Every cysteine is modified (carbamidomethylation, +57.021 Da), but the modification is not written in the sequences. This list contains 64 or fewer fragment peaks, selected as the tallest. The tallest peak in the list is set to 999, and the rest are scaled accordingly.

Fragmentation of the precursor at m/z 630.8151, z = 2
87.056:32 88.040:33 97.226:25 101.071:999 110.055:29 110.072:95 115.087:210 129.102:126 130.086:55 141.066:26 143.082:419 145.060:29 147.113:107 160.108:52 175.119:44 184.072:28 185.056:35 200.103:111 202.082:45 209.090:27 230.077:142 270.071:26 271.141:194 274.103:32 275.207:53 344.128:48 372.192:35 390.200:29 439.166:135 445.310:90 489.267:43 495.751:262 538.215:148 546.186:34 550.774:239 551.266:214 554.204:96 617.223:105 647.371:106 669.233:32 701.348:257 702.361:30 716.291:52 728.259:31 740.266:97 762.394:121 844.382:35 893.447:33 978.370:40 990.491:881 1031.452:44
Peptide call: AAQPMDSDAVKK - 0.99
Modified residues: none | Formula: C52H89N15O19S | Calculated monoisotopic mass: 1259.6180 Da | Precursor mass error: -1.9 ppm | Matched intensity: 72% | Cleavages seen: 8 of 11 | Observed mass: 1259.616 Da
Peaks accounted for: {"147.113": "y1+ +K", "275.207": "y2+ +K", "445.310": "y4+ +AV", "647.371": "y6+ +SD", "762.394": "y7+ +D", "893.447": "y8+ +M", "990.491": "y9+ +P", "495.751": "y9++", "143.082": "b2+ +AA", "271.141": "b3+ +Q", "129.102": "y1-H2O+", "130.086": "y1-NH3+", "550.774": "y10-H2O++", "551.266": "y10-NH3++", "115.087": "a2+", "200.103": "internal AQ", "274.103": "internal SDA", "344.128": "internal PMD", "546.186": "internal PMDSD", "617.223": "internal PMDSDA", "88.040": "imm D", "101.071": "imm Q"}

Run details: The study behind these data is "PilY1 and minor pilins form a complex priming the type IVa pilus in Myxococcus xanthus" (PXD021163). Sampled organism(s): Myxococcus xanthus DK 1622. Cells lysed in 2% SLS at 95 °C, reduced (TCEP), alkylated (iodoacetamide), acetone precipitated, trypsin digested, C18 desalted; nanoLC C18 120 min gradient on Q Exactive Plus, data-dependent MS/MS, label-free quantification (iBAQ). Sample details: strain: DK1622 derivative. Cleaved with trypsin.